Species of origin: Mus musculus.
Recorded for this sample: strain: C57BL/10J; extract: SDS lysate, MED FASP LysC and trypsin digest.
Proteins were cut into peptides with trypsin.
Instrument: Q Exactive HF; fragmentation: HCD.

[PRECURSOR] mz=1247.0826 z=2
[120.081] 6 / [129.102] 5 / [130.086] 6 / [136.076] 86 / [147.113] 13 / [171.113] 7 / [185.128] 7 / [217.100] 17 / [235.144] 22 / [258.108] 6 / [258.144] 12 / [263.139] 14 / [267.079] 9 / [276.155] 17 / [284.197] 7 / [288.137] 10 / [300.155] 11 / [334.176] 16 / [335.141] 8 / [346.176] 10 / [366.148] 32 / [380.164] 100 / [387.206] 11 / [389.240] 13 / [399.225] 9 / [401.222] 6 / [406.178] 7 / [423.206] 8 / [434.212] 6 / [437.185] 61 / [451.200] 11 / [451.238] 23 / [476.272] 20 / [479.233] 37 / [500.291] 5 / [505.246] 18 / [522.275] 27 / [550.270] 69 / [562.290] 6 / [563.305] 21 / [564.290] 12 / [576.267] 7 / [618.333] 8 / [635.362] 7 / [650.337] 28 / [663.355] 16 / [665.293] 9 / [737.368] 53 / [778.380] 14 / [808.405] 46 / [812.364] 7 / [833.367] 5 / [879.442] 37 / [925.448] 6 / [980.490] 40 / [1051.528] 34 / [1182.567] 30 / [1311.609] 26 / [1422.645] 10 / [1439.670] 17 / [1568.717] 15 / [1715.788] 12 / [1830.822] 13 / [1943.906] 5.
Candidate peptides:
* LCYVALDFEQEMATAASSSSLEK - 99%
Modified residues: none | Molecular formula: C107H169N25O39S2 | Calculated mass: 2492.1451 Da | Explained intensity: 83% | Bond coverage: 19 of 22 | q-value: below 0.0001 | Residues whose order the peaks leave open: L1-C2, Q10-M12
Ions assigned:
  120.081 immonium F
  129.102 y1-H2O
  130.086 y1-NH3
  136.076 immonium Y
  147.113 y1
  171.113 int(VA)
  185.128 int(AL)
  217.100 b2
  235.144 int(YV-CO)
  258.108 int(EQ)
  258.144 y2-H2O
  263.139 int(YV)
  267.079 int(CY)
  276.155 y2
  284.197 int(VAL)
  300.155 int(ALD)
  334.176 int(YVA)
  366.148 int(CYV)
  380.164 b3
  389.240 y3
  399.225 int(VALD)
  437.185 int(CYVA)
  451.238 a4
  476.272 y4
  479.233 b4
  522.275 a5
  550.270 b5
  563.305 y5
  635.362 a6
  650.337 y6
  663.355 b6
  737.368 y7
  778.380 b7
  808.405 y8
  879.442 y9
  925.448 b8
  980.490 y10
  1051.528 y11
  1422.645 y14-NH3
  1439.670 y14
  1568.717 y15
  1715.788 y16
  1830.822 y17
  1943.906 y18